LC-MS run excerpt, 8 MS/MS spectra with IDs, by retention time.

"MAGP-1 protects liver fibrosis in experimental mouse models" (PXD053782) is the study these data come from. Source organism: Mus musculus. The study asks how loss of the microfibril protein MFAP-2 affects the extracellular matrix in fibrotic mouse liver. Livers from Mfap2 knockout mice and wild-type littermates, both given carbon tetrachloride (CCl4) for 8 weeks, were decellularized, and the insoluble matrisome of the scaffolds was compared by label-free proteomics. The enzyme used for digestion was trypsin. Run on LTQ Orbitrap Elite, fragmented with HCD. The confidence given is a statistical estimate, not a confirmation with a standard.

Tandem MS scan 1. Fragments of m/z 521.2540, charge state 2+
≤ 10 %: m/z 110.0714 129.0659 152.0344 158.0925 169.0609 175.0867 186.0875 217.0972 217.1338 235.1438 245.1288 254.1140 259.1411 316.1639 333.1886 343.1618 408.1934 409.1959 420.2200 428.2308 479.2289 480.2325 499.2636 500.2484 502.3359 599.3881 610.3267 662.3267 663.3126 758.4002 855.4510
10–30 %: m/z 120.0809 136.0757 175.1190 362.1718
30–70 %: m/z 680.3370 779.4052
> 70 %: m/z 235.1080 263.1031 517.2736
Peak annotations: 175.1190 [y1]; 333.1886 [y3]; 420.2200 [y4]; 517.2736 [y5]; 259.1411 [y5(2+)]; 680.3370 [y6]; 779.4052 [y7]; 263.1031 [b2]; 362.1718 [b3]; 158.0925 [y1-NH3]; 316.1639 [y3-NH3]; 499.2636 [y5-H2O]; 500.2484 [y5-NH3]; 662.3267 [y6-H2O]; 663.3126 [y6-NH3]; 235.1080 [a2]; 343.1618 [int PSSA]; 120.0809 [imm F]; 136.0757 [imm Y]
Best candidate: DFVYPSSAR
Posterior probability: 99%
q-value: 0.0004; Protein's organism: Mus musculus

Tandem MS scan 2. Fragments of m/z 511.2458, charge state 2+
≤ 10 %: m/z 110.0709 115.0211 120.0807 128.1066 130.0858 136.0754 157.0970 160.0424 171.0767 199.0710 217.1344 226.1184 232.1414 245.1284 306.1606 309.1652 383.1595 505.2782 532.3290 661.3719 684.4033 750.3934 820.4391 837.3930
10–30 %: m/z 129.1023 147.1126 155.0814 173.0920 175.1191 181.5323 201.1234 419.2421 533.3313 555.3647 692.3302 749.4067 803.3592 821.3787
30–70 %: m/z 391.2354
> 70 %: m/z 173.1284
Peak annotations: 147.1126 [y1]; 391.2354 [y3]; 692.3302 [y6]; 821.3787 [y7]; 201.1234 [b2]; 129.1023 [y1-H2O]; 130.0858 [y1-NH3]; 803.3592 [y7-H2O]; 173.1284 [a2]; 217.1344 [int PF-CO]; 245.1284 [int PF]; 120.0807 [imm F]
Best candidate: SIEADDPFK
Posterior probability: 98%
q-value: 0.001; Protein's organism: Mus musculus

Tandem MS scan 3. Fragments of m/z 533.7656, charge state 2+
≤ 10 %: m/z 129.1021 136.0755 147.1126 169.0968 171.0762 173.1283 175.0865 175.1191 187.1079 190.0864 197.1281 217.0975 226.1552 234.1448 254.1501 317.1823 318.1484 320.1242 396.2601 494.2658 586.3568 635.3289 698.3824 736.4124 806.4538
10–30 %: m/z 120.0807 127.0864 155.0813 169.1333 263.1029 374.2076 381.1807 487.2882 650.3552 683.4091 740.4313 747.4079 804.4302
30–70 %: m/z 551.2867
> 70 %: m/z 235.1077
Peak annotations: 147.1126 [y1]; 234.1448 [y2]; 381.1807 [y3]; 494.2658 [y4]; 551.2867 [y5]; 650.3552 [y6]; 747.4079 [y7]; 374.2076 [y7(2+)]; 804.4302 [y8]; 263.1029 [b2]; 320.1242 [b3]; 129.1021 [y1-H2O]; 317.1823 [y3-CH4SO]; 487.2882 [y5-CH4SO]; 586.3568 [y6-CH4SO]; 683.4091 [y7-CH4SO]; 740.4313 [y8-CH4SO]; 235.1077 [a2]; 127.0864 [int GP-CO]; 155.0813 [int GP]; 169.1333 [int PV-CO]; 197.1281 [int PV]; 254.1501 [int GPV]; 318.1484 [int GIM[Oxidation]]; 120.0807 [imm F]
Best candidate: DFGPVGIM[Oxidation]SK
Posterior probability: 99%
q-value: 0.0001; Protein's organism: Mus musculus

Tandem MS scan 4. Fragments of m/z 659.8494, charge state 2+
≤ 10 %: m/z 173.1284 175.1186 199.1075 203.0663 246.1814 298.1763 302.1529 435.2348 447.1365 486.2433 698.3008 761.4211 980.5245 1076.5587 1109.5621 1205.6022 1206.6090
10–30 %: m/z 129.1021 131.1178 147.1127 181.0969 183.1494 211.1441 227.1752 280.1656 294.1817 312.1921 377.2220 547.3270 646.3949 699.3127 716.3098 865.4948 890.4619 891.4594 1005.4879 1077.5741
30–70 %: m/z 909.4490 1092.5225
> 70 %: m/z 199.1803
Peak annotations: 147.1127 [y1]; 246.1814 [y2]; 377.2220 [y3]; 547.3270 [y5]; 646.3949 [y6]; 761.4211 [y7]; 890.4619 [y8]; 1005.4879 [y9]; 1092.5225 [y10]; 1205.6022 [y11]; 227.1752 [b2]; 129.1021 [y1-H2O]; 199.1803 [a2]; 203.0663 [int SD]; 302.1529 [int GLM]; 447.1365 [int SDED]; 891.4594 [y8 13C]
Best candidate: LLSDEDVGLMVK
Posterior probability: 99%
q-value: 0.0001; Protein's organism: Mus musculus

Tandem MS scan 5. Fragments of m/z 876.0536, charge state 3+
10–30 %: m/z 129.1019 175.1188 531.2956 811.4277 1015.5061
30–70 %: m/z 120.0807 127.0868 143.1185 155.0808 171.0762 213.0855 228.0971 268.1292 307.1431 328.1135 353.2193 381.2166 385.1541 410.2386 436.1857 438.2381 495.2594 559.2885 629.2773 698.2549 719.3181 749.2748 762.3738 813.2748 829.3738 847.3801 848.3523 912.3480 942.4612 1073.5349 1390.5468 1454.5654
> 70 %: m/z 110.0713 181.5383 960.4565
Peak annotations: 307.1431 [y2]; 436.1857 [y3]; 698.2549 [y5]; 813.2748 [y6]; 912.3480 [y7]; 1454.5654 [y13]; 847.3801 [b8]; 960.4565 [b9]; 1073.5349 [b10]; 129.1019 [y1-H2O]; 749.2748 [y6-CH4SO]; 1390.5468 [y13-CH4SO]; 385.1541 [b3-NH3]; 629.2773 [b5-NH3]; 829.3738 [b8-H2O]; 942.4612 [b9-H2O]; 328.1135 [int PDD]; 559.2885 [int PFGSGI]; 120.0807 [imm F]
Best candidate: QIC[Carbamidomethyl]PFGSGIIVGPDDSAVDM[Oxidation]DEC[Carbamidomethyl]K
Posterior probability: 90%
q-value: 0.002; Protein's organism: Mus musculus

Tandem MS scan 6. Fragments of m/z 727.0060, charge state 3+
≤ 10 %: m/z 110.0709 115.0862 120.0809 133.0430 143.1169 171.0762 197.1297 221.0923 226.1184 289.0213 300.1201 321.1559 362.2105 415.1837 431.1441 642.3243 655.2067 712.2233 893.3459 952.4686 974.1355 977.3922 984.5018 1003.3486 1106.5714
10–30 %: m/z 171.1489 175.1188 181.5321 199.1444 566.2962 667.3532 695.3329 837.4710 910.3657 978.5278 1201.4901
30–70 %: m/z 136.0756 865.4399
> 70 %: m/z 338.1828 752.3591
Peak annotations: 175.1188 [y1]; 338.1828 [y2]; 566.2962 [y4]; 695.3329 [y5]; 752.3591 [y6]; 865.4399 [y7]; 978.5278 [y8]; 1106.5714 [y9]; 199.1444 [b2]; 362.2105 [b3]; 910.3657 [b8]; 1201.4901 [b10]; 321.1559 [y2-NH3]; 171.1489 [a2]; 221.0923 [int GY]; 415.1837 [int GEID]; 133.0430 [imm C(cam)]; 136.0756 [imm Y]
Best candidate: VVYTC[Carbamidomethyl]DDGYQLLGEIDYR
Posterior probability: 99%
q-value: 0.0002; Protein's organism: Mus musculus

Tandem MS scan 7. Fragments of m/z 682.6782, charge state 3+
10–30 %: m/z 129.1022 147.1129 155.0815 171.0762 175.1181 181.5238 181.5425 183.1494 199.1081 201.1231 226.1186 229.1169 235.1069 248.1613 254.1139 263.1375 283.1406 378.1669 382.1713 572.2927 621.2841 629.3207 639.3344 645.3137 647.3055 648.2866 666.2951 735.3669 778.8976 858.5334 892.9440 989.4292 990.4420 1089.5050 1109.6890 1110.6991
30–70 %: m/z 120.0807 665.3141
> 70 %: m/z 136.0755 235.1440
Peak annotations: 147.1129 [y1]; 248.1613 [y2]; 989.4292 [y8]; 263.1375 [b2]; 378.1669 [b3]; 645.3137 [b6]; 129.1022 [y1-H2O]; 235.1440 [a2]; 136.0755 [imm Y]
Best candidate: YVDLGPISLVHEVTC[Carbamidomethyl]DTK
Posterior probability: 90%
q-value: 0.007; Protein's organism: Mus musculus

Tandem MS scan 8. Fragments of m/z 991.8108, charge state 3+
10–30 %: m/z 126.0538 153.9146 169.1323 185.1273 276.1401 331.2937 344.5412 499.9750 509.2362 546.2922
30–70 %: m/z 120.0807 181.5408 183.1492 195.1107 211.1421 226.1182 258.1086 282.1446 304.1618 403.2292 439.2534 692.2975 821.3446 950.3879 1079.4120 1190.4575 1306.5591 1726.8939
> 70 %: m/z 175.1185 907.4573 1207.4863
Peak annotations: 175.1185 [y1]; 304.1618 [y2]; 403.2292 [y3]; 692.2975 [y5]; 821.3446 [y6]; 950.3879 [y7]; 1207.4863 [y9]; 1306.5591 [y10]; 907.4573 [b8]; 1190.4575 [y9-NH3]; 169.1323 [a2]; 183.1492 [int PL-CO]; 195.1107 [int PP]; 211.1421 [int PL]; 258.1086 [int QE]; 439.2534 [int PLLD]; 509.2362 [int VFDF]; 546.2922 [int PTTVF]; 120.0807 [imm F]
Best candidate: VPTTVFDFPPPLLDQVQEEEC[Carbamidomethyl]EVER
Posterior probability: 90%
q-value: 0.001; Protein's organism: Mus musculus